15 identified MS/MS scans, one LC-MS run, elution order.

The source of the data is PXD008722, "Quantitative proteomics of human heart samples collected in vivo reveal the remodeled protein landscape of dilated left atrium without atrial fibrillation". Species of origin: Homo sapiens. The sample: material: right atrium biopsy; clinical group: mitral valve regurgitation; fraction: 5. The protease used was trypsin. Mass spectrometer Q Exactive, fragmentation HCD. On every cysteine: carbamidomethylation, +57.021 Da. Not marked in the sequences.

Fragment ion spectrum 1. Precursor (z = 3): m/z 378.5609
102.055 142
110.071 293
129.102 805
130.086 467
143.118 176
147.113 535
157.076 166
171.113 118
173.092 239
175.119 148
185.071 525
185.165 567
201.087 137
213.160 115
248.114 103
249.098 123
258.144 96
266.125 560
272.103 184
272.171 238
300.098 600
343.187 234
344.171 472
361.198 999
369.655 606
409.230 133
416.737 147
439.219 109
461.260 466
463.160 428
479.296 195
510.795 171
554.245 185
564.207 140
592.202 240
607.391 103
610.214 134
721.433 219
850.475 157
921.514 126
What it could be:
  LVAENKFGKK (confident, 99%)
Modifications: none
Formula: C52H88N14O14
Source protein: Hydroxyacyl-coenzyme A dehydrogenase, mitochondrial (HADH, Q16836)
Protein positions: 296-305
Taxon: Homo sapiens
Annotated peaks: y1 (147.113), y4 (479.296), y5 (607.391), y6 (721.433), y7 (850.475), y8 (921.514), y8²⁺ (461.260), y9²⁺ (510.795), b2 (213.160), y1-H2O (129.102), y1-NH3 (130.086), y7-H2O²⁺ (416.737), a2 (185.165), immonium E (102.055)

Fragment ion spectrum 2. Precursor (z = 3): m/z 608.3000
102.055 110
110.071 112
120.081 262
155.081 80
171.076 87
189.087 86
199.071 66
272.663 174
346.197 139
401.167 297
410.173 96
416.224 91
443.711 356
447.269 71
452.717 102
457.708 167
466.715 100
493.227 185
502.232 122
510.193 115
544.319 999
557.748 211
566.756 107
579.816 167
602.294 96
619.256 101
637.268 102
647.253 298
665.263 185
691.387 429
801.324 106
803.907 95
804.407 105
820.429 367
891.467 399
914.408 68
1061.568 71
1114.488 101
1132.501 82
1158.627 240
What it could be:
  ESSSHHPGIAEFPSRGK (confident, 99%)
Modifications: none
Formula: C78H119N25O26
Source protein: Fibrinogen alpha chain (FGA, P02671)
Protein positions: 559-575
Taxon: Homo sapiens
Annotated peaks: y4 (447.269), y5 (544.319), y5²⁺ (272.663), y6 (691.387), y6²⁺ (346.197), y7 (820.429), y8 (891.467), y10 (1061.568), y11 (1158.627), y11²⁺ (579.816), y15²⁺ (803.907), b6 (665.263), b8²⁺ (410.173), b9²⁺ (466.715), b10²⁺ (502.232), b11 (1132.501), b11²⁺ (566.756), b2-H2O (199.071), b5-H2O (510.193), b6-H2O (647.253), b8-H2O (801.324), b8-H2O²⁺ (401.167), b9-H2O (914.408), b9-H2O²⁺ (457.708), b10-H2O²⁺ (493.227), b11-H2O (1114.488), b11-H2O²⁺ (557.748), a1 (102.055), a2 (189.087), a6 (637.268), p-H2O³⁺ (602.294), PG internal (155.081), immonium H (110.071), immonium F (120.081), y15²⁺ isotope (804.407)

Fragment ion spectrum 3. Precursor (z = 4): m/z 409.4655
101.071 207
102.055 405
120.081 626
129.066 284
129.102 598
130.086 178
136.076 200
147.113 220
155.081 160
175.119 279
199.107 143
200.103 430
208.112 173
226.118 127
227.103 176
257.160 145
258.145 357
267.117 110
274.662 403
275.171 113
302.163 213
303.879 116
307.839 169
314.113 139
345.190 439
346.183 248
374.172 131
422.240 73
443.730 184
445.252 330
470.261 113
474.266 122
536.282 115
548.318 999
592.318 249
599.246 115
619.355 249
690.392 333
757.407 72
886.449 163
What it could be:
  KKELEEEVNNFQK (confident, 99%)
Modifications: none
Formula: C71H115N19O25
Source protein: Septin-11 (SEPTIN11, Q9NVA2)
Protein positions: 385-397
Taxon: Homo sapiens
Annotated peaks: y1 (147.113), y2 (275.171), y3 (422.240), y4 (536.282), b2²⁺ (129.102), b6 (757.407), b7 (886.449), b7²⁺ (443.730), y1-NH3 (130.086), y2-H2O (257.160), y2-NH3 (258.145), immonium Q (101.071), immonium E (102.055), immonium F (120.081)

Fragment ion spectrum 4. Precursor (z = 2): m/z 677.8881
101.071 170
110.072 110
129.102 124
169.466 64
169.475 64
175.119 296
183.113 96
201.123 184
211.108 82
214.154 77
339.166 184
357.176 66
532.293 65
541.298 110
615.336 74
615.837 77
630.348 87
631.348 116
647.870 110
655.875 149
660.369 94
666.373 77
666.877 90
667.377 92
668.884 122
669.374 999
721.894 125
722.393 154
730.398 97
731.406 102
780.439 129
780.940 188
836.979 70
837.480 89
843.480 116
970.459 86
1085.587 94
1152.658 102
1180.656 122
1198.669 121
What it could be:
  RLNFAQIHTVR (confident, 99%)
Modifications: none
Formula: C60H99N21O15
Source protein: Dystrophin (DMD, P11532)
Protein positions: 1968-1978
Taxon: Homo sapiens
Annotated peaks: y1 (175.119), y9 (1085.587), y10 (1198.669), b6 (730.398), b7 (843.480), b9²⁺ (541.298), b10 (1180.656), b9-H2O²⁺ (532.293), a10 (1152.658), p-H2O²⁺ (668.884), p-NH3²⁺ (669.374), TV-H2O internal (183.113), TV internal (201.123), immonium Q (101.071), immonium H (110.072)

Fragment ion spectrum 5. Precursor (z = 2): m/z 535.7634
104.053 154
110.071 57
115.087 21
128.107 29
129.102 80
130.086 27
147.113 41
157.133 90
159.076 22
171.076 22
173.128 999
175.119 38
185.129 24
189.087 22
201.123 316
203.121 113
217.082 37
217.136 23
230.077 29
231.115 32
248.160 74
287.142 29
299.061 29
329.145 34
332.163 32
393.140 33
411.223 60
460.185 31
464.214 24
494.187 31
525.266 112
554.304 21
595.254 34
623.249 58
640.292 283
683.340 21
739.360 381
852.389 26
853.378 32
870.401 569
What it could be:
  SLMVDNYTK (confident, 99%)
Modifications: none
Formula: C46H75N11O16S
Source protein: Isoform 4 of Microtubule-associated protein 4 (MAP4, P27816-4)
Protein positions: 83-91
Taxon: Homo sapiens
Annotated peaks: y1 (147.113), y2 (248.160), y3 (411.223), y4 (525.266), y5 (640.292), y6 (739.360), y7 (870.401), b2 (201.123), b3 (332.163), y1-H2O (129.102), y1-NH3 (130.086), y7-H2O (852.389), y7-NH3 (853.378), a2 (173.128), MV-CO internal (203.121), DN internal (230.077), MV internal (231.115), VDN internal (329.145), DNY internal (393.140), MVDN internal (460.185), DNYT internal (494.187), immonium M (104.053)

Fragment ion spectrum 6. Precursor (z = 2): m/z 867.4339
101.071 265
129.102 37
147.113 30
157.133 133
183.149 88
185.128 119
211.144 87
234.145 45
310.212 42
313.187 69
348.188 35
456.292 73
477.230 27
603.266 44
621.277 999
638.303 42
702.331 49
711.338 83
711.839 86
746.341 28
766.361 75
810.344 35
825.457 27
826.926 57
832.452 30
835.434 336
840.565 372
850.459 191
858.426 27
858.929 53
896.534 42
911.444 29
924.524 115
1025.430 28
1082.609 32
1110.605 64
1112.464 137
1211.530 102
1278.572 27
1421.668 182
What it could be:
  SRVLPSNAVWM[+15.9949]ENSK (fairly confident, 90%)
Modifications: oxidation on M11
Formula: C74H120N22O24S
Source protein: Acyl-coenzyme A thioesterase 9, mitochondrial (ACOT9, Q9Y305)
Protein positions: 278-292
Taxon: Homo sapiens
Annotated peaks: y1 (147.113), y2 (234.145), y3 (348.188), y4 (477.230), y6 (810.344), y11 (1278.572), b4 (456.292), b8 (825.457), b9 (924.524), b10 (1110.605), y1-H2O (129.102), y6-CH4SO (746.341), a9 (896.534), a10 (1082.609), p-CH4SO²⁺ (835.434), p-H2O²⁺ (858.426), p-NH3²⁺ (858.929)

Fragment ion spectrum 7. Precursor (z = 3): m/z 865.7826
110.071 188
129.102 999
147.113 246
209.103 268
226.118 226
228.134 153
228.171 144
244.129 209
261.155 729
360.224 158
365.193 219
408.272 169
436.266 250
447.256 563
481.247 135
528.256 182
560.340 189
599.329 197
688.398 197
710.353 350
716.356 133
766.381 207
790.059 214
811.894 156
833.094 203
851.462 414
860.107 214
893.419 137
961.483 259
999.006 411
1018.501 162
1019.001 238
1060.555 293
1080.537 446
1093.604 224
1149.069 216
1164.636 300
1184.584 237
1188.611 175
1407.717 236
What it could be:
  VKAHYGGFTVQNEANKYQISVNK (confident, 99%)
Modifications: none
Formula: C116H179N33O35
Source protein: Fibrinogen beta chain (FGB, P02675)
Protein positions: 352-374
Taxon: Homo sapiens
Annotated peaks: y1 (147.113), y2 (261.155), y3 (360.224), y4 (447.256), y5 (560.340), y6 (688.398), y7 (851.462), y9 (1093.604), y10 (1164.636), y12 (1407.717), y18²⁺ (999.006), y19²⁺ (1080.537), y20²⁺ (1149.069), y20³⁺ (766.381), y21²⁺ (1184.584), y21³⁺ (790.059), b2 (228.171), b4 (436.266), b5 (599.329), b9 (961.483), b9²⁺ (481.247), b10 (1060.555), b11 (1188.611), b13²⁺ (716.356), b18²⁺ (1018.501), y1-H2O (129.102), y2-NH3 (244.129), a4 (408.272), p-NH3³⁺ (860.107), AH internal (209.103), VQ internal (228.134), immonium H (110.071), b18²⁺ isotope (1019.001)

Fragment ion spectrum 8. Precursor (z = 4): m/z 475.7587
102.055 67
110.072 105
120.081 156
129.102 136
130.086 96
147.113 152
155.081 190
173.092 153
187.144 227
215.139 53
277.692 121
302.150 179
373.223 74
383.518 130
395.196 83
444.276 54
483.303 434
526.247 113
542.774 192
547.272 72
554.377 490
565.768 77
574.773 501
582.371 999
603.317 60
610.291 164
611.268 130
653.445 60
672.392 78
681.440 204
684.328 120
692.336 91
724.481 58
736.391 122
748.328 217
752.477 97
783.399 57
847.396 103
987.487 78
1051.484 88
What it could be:
  IRVNVVAPGFVHTDM[+15.9949]TK (confident, 99%)
Modifications: oxidation on M15
Formula: C84H138N24O24S
Source protein: 3-oxoacyl-[acyl-carrier-protein] reductase (CBR4, Q8N4T8)
Protein positions: 171-187
Taxon: Homo sapiens
Annotated peaks: y1 (147.113), y3 (395.196), y5 (611.268), y6 (748.328), y7 (847.396), y9 (1051.484), y9²⁺ (526.247), y10²⁺ (574.773), y10³⁺ (383.518), y11²⁺ (610.291), b4 (483.303), b5 (582.371), b6 (681.440), b7 (752.477), y1-H2O (129.102), y1-NH3 (130.086), y5-CH4SO (547.272), y6-CH4SO (684.328), y7-CH4SO (783.399), y9-CH4SO (987.487), y10-CH4SO²⁺ (542.774), y10-H2O²⁺ (565.768), a5 (554.377), a6 (653.445), a7 (724.481), PG internal (155.081), PGF internal (302.150), immonium H (110.072), immonium F (120.081)

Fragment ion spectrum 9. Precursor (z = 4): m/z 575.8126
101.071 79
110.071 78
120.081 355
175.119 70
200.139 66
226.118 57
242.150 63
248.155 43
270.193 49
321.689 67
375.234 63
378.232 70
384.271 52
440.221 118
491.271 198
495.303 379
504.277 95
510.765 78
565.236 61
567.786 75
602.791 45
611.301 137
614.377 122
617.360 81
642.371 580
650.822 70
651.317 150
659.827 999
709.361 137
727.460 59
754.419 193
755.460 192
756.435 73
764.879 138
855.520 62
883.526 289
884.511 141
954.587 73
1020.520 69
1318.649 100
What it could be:
  RLPQFLQVPSNHEHIEVTR (confident, 99%)
Modifications: none
Formula: C102H162N32O29
Source protein: Ryanodine receptor 2 (RYR2, Q92736)
Protein positions: 1254-1272
Taxon: Homo sapiens
Annotated peaks: y1 (175.119), y3 (375.234), y4 (504.277), y5 (617.360), y6 (754.419), y8 (1020.520), y8²⁺ (510.765), y9²⁺ (567.786), y10²⁺ (611.301), y11 (1318.649), y11²⁺ (659.827), y11³⁺ (440.221), y12²⁺ (709.361), b2 (270.193), b4 (495.303), b4²⁺ (248.155), b5 (642.371), b5²⁺ (321.689), b6 (755.460), b6²⁺ (378.232), y10-NH3²⁺ (602.791), y11-H2O²⁺ (650.822), y11-NH3²⁺ (651.317), y13-NH3²⁺ (764.879), a5 (614.377), a6 (727.460), PQ internal (226.118), LQ internal (242.150), PSNHE internal (565.236), immonium Q (101.071), immonium H (110.071), immonium F (120.081)

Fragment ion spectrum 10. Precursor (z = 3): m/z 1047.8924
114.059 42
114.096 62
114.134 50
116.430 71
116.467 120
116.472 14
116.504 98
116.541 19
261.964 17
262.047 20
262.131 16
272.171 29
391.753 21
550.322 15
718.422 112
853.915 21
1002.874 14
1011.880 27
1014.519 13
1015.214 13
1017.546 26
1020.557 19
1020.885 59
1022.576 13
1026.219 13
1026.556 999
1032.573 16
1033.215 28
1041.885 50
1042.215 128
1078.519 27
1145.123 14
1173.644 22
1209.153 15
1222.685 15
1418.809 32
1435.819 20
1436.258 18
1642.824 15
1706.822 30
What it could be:
  VRAHNM[+15.9949]AGPGAPVTTTEPVTVQEILQRPR (fairly confident, 90%)
Modifications: oxidation on M6
Formula: C134H225N43O42S
Source protein: Myosin-binding protein C, cardiac-type (MYBPC3, Q14896)
Protein positions: 944-972
Taxon: Homo sapiens
Annotated peaks: y2 (272.171), y6²⁺ (391.753), y12 (1435.819), y12²⁺ (718.422), y18²⁺ (1032.573), y21²⁺ (1145.123), y22²⁺ (1173.644), y23²⁺ (1209.153), b11 (1078.519), b17 (1706.822), b17²⁺ (853.915), y8-NH3 (1022.576), y10-NH3 (1222.685), y12-NH3 (1418.809), b11-CH4SO (1014.519), b17-CH4SO (1642.824), p-CH4SO³⁺ (1026.556), p-H2O³⁺ (1041.885), p-NH3³⁺ (1042.215)

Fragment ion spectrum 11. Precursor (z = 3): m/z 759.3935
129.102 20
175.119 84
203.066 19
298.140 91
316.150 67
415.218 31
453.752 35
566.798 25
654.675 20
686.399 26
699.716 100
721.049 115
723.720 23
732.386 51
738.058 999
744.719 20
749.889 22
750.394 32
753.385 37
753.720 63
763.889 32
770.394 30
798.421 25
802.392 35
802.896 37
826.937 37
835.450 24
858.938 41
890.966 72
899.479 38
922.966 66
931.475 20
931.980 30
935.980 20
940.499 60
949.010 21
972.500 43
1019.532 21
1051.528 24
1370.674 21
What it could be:
  DSIVQLCTARPERPM[+15.9949]AFLR (fairly confident, 90%)
Modifications: oxidation on M15
Formula: C97H162N30O29S2
Source protein: cAMP-dependent protein kinase type I-alpha regulatory subunit (PRKAR1A, P10644)
Protein positions: 33-51
Taxon: Homo sapiens
Annotated peaks: y1 (175.119), y6 (750.394), y7²⁺ (453.752), y9²⁺ (566.798), y15²⁺ (931.475), y18³⁺ (721.049), b2 (203.066), b3 (316.150), b4 (415.218), b12 (1370.674), b13²⁺ (763.889), b18²⁺ (1051.528), y6-CH4SO (686.399), y13-NH3²⁺ (802.392), y14-NH3²⁺ (858.938), y15-CH4SO²⁺ (899.479), y15-NH3²⁺ (922.966), y16-NH3²⁺ (972.500), b3-H2O (298.140), p-CH4SO³⁺ (738.058), p-H2O³⁺ (753.385), p-NH3³⁺ (753.720), y13-NH3²⁺ isotope (802.896), y15²⁺ isotope (931.980)

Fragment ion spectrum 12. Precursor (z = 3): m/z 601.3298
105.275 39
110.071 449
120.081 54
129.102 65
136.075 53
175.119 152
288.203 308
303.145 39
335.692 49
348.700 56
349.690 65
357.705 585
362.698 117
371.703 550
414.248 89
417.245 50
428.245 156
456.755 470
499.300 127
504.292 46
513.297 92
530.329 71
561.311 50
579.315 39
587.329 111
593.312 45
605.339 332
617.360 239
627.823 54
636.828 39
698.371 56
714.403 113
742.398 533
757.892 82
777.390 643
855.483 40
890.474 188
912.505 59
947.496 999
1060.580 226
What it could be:
  YRALTHLGICSLEIR (confident, 99%)
Modifications: only the fixed ones
Formula: C79H132N24O22S
Source protein: Myosin-binding protein H-like (MYBPHL, A2RUH7)
Protein positions: 307-321
Taxon: Homo sapiens
Annotated peaks: y1 (175.119), y2 (288.203), y3 (417.245), y4 (530.329), y5 (617.360), y6 (777.390), y7 (890.474), y8 (947.496), y9 (1060.580), b4 (504.292), b5 (605.339), b6 (742.398), b6²⁺ (371.703), b7 (855.483), b7²⁺ (428.245), b8 (912.505), b8²⁺ (456.755), b9²⁺ (513.297), b10²⁺ (593.312), b11²⁺ (636.828), b13²⁺ (757.892), b2-NH3 (303.145), b5-H2O (587.329), b6-H2O²⁺ (362.698), b11-H2O²⁺ (627.823), a6 (714.403), immonium H (110.071), immonium Y (136.075)

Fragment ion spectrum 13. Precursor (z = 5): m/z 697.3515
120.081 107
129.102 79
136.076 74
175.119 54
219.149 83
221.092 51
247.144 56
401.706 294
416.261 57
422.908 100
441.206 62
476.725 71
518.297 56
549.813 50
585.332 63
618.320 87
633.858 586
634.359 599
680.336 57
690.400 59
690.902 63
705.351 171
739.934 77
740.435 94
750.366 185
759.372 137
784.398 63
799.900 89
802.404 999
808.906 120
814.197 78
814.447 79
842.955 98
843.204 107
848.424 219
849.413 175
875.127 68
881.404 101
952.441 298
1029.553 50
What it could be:
  YSFKGPHLVQSDGTVPFWAHAGNAIPSSDQIR (fairly confident, 90%)
Modifications: none
Formula: C158H232N44O46
Source protein: Protein ERGIC-53 (LMAN1, P49257)
Protein positions: 50-81
Taxon: Homo sapiens
Annotated peaks: y1 (175.119), y3 (416.261), y5 (618.320), y6 (705.351), y7 (802.404), y7²⁺ (401.706), b6 (680.336), b9 (1029.553), b14²⁺ (759.372), b15²⁺ (808.906), y7-H2O (784.398), b14-H2O²⁺ (750.366), b15-H2O²⁺ (799.900), b16-H2O²⁺ (848.424), immonium F (120.081), immonium Y (136.076)

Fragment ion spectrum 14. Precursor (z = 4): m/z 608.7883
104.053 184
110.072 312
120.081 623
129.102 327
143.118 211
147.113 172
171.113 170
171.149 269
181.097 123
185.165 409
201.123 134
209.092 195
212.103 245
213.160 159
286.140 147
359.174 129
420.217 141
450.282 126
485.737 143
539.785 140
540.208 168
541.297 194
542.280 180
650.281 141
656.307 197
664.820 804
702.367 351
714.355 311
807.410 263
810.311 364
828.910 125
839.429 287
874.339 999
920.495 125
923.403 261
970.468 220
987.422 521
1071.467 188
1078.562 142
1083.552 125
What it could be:
  EPDCFKDIVNMLMHHDRFK (fairly confident, 90%)
Modifications: only the fixed ones
Formula: C106H162N30O30S3
Source protein: Glycogen phosphorylase, brain form (PYGB, P11216)
Protein positions: 755-773
Taxon: Homo sapiens
Annotated peaks: y1 (147.113), y3 (450.282), y5 (702.367), y6 (839.429), y6²⁺ (420.217), y7 (970.468), y7²⁺ (485.737), y8 (1083.552), y8²⁺ (542.280), y10²⁺ (664.820), y11²⁺ (714.355), y1-H2O (129.102), y10-NH3²⁺ (656.307), b2-H2O (209.092), b7-H2O (874.339), b8-H2O (987.422), IV-CO internal (185.165), IV internal (213.160), NML internal (359.174), immonium M (104.053), immonium H (110.072), immonium F (120.081)

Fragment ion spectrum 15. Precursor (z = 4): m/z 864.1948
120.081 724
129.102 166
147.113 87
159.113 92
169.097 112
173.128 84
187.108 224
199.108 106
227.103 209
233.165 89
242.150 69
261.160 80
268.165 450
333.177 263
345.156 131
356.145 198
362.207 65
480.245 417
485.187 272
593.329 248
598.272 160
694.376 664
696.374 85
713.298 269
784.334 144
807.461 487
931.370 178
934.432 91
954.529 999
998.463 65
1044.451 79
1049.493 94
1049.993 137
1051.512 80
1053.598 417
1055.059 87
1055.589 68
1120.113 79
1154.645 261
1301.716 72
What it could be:
  VSVPEEELDAM[+15.9949]LQEGKGPINFTVFLTLFGEK (fairly confident, 90%)
Modifications: oxidation on M11
Formula: C157H245N35O50S
Source protein: Myosin regulatory light chain 2, atrial isoform (MYL7, Q01449)
Protein positions: 67-97
Taxon: Homo sapiens
Annotated peaks: y1 (147.113), y3 (333.177), y4 (480.245), y5 (593.329), y6 (694.376), y7 (807.461), y8 (954.529), y9 (1053.598), y10 (1154.645), y11 (1301.716), b2 (187.108), b9 (998.463), y1-H2O (129.102), b2-H2O (169.097), b3-H2O (268.165), a2 (159.113), PE-CO internal (199.108), PE internal (227.103), FL-CO internal (233.165), LQ internal (242.150), FL internal (261.160), PEE internal (356.145), FLT internal (362.207), PEEE internal (485.187), PEEEL internal (598.272), PEEELD internal (713.298), immonium F (120.081)